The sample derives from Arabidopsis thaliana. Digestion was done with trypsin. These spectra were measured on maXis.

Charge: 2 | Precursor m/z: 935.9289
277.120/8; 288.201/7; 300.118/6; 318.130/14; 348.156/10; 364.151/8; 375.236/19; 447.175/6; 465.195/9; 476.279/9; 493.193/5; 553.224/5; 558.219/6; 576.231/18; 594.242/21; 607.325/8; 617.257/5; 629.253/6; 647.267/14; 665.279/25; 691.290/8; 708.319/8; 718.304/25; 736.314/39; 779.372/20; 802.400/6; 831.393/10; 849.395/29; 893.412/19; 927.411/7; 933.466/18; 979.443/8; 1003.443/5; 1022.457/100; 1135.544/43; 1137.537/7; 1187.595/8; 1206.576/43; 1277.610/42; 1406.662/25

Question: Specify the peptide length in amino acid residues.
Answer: The peptide is 17 residues long.

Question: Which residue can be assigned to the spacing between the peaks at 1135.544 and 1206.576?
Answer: It works out to 71.032, which fits alanine (A) (residue mass 71.037).

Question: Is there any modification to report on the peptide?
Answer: No reportable modification.

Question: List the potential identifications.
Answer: TSEFEAAIENGDMTSLR
Probability correct: 0.99

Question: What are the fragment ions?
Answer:
  288.201 y2
  375.236 y3
  476.279 y4
  607.325 y5
  779.372 y7
  893.412 y8
  1022.457 y9
  1135.544 y10
  1206.576 y11
  1277.610 y12
  1406.662 y13
  318.130 b3
  465.195 b4
  594.242 b5
  665.279 b6
  736.314 b7
  849.395 b8
  300.118 b3-H2O
  576.231 b5-H2O
  647.267 b6-H2O
  718.304 b7-H2O
  831.393 b8-H2O
  708.319 a7
  927.411 precursor-NH3^2
  277.120 internal EF
  348.156 internal FEA
  364.151 internal SEF
  493.193 internal SEFE

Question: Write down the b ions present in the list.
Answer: b3, b4, b5, b6, b7 and b8.